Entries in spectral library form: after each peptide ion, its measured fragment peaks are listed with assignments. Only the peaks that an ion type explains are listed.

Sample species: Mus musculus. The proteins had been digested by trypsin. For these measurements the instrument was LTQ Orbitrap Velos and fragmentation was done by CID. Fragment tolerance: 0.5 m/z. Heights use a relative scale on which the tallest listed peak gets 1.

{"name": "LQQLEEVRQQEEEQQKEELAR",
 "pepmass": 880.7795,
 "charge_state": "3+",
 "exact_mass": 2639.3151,
 "peak_mz": [1200.4,1079.8,1136.0,745.6,800.7,950.9,901.0,617.6,1252.8,811.5,488.5,1070.8,1234.0,1001.7,370.3],
 "I": [1.000,0.659,0.407,0.376,0.376,0.339,0.241,0.178,0.170,0.152,0.147,0.147,0.145,0.142,0.139],
 "ann": ["y19²⁺","y17²⁺","y18²⁺","y6","y19³⁺","y15²⁺","y14²⁺","y5","b10","b13-H2O²⁺","y4","y17-H2O²⁺","b20²⁺","y8","b3"]}
Confidence: firm